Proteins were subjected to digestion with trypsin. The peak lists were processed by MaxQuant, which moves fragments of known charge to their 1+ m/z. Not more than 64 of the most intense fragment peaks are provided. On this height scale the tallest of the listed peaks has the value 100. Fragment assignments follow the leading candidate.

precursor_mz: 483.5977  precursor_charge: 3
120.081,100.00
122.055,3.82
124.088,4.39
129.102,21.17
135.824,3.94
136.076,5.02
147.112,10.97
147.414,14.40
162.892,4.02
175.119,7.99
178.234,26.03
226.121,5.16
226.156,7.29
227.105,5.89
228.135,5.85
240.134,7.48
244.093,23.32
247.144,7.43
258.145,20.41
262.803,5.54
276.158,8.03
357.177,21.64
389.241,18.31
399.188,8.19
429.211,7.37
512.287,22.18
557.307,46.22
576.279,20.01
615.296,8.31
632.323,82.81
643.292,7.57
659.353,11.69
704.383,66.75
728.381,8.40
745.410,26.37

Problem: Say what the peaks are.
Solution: 120.08 = immonium F, 129.10 = y1-H2O, 147.11 = y1, 226.16 = b2, 228.14 = internal-IN, 244.09 = internal-NE, 258.15 = y2-H2O, 276.16 = y2, 357.18 = internal-INE, 389.24 = y3, 429.21 = internal-PPSF, 557.31 = b5, 576.28 = internal-PPSFF, 615.30 = y5-NH3, 632.32 = y5, 704.38 = b6, 728.38 = y6-NH3, 745.41 = y6

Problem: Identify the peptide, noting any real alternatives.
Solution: KPPSFFINEIEK
Reliability: 0.99
Runners-up: none close